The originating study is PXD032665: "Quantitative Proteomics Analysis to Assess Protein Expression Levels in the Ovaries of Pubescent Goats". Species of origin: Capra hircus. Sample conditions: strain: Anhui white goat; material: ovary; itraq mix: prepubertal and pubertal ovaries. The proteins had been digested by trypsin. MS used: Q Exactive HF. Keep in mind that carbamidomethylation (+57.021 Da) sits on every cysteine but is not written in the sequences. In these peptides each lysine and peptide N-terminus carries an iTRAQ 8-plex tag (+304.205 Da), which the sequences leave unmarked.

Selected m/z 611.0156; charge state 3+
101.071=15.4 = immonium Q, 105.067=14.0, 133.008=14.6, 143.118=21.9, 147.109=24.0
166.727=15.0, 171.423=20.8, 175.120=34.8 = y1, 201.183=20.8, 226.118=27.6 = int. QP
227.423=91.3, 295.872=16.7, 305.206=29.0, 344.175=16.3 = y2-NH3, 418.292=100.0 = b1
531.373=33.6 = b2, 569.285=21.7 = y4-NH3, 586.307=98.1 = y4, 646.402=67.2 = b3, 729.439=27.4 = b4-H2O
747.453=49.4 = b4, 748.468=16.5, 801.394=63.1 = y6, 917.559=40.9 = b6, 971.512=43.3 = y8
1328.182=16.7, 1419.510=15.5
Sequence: LLDTIGISQPQWR (99%)
Modified residues: only the fixed ones; Molecular formula: C76[13C]7H135N22[15N]O23; Theoretical neutral mass: 1830.0306 Da; Error: -3.1 ppm; Intensity explained: 67%; Cleavages seen: 9 of 12; Protein match: Multifunctional protein CAD (CAD, A0A452FN95); Residues: 1054-1066; Species: Capra hircus; Precursor neutral mass: 1830.025 Da